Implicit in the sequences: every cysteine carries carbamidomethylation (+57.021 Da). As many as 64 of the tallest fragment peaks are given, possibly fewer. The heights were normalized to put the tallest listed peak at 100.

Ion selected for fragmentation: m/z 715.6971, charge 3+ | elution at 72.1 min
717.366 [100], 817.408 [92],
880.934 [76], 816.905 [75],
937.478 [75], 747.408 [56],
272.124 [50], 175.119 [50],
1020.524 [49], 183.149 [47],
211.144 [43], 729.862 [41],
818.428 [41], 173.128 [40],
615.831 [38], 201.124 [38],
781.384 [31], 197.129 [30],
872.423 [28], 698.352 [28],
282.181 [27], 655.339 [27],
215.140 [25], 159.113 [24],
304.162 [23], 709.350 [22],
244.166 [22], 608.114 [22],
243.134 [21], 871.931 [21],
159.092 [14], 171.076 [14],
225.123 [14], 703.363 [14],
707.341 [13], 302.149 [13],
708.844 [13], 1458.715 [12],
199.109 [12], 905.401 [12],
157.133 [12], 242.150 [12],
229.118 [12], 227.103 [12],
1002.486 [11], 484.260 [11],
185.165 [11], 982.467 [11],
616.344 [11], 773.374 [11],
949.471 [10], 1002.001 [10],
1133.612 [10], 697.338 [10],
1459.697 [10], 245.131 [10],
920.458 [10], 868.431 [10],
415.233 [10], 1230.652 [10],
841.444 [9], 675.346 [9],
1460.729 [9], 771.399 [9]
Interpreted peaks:
- y1 +R, 175.119
- y2 +E, 304.162
- y7, 817.408
- y12++, 781.384
- y13++ +A, 816.905
- y14++ +Q, 880.934
- y15++ +L, 937.478
- y16++ +E, 1002.001
- b3 +AAE, 272.124
- y11-NH3++, 708.844
- y14-H2O++, 871.931
- y14-NH3++, 872.423
- int(EL-CO), 215.140
- int(EL-H2O), 225.123
- int(LQ), 242.150
- int(EL), 243.134
- imm(W), 159.092
Candidates:
* AAELQAQW[+31.9898]ERLEALAEER (0.85)
Modified residues: dioxidation on W8
Molecular formula: C91H145N27O33
Monoisotopic mass: 2144.0498 Da
Precursor mass error: +9.2 ppm
Matched intensity: 38%
Bonds covered: 8 of 17
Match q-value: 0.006
Neutral mass: 2144.069 Da
Order taken from the database: Q7-L11, E12-E16

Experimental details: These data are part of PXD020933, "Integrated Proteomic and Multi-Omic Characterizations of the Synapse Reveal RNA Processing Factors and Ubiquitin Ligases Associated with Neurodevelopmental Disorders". The study's record names Homo sapiens and Mus musculus. Experimental condition: strain: hiPSC-derived induced neurons; material: induced neurons; time: 3 weeks; extract: postsynaptic density fraction. Protease used: trypsin. Spectra were recorded on Q Exactive using HCD fragmentation.